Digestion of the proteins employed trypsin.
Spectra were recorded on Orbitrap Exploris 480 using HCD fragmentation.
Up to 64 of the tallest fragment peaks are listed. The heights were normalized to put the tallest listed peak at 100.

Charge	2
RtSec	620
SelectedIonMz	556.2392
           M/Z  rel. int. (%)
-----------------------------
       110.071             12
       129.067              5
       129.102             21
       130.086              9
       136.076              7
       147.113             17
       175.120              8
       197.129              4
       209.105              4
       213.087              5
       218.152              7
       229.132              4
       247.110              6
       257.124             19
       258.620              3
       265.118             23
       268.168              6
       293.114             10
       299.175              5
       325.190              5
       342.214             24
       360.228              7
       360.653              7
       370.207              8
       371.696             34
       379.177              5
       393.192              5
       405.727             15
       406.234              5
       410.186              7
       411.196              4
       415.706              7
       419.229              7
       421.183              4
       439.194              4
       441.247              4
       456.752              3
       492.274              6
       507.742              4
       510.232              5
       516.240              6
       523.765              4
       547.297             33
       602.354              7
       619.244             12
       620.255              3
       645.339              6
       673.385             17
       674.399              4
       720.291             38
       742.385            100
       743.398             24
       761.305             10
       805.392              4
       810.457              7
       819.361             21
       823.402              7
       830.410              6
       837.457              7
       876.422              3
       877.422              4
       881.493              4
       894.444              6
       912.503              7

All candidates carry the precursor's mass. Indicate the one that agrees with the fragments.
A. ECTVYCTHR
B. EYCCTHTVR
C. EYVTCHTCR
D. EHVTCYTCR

Which one? C, EYVTCHTCR. Matches (b and y ions) = 3 for A, 4 for B, 10 for C and 2 for D.

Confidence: very high
Ion assignments: immonium H 110.071; immonium Y 136.076; y1 175.120; y4(2+) 258.620; a2 265.118; b2 293.114; y6(2+) 360.653; y3 379.177; y7(2+) 410.186; y4 516.240; y5 619.244; y6 720.291; y7 819.361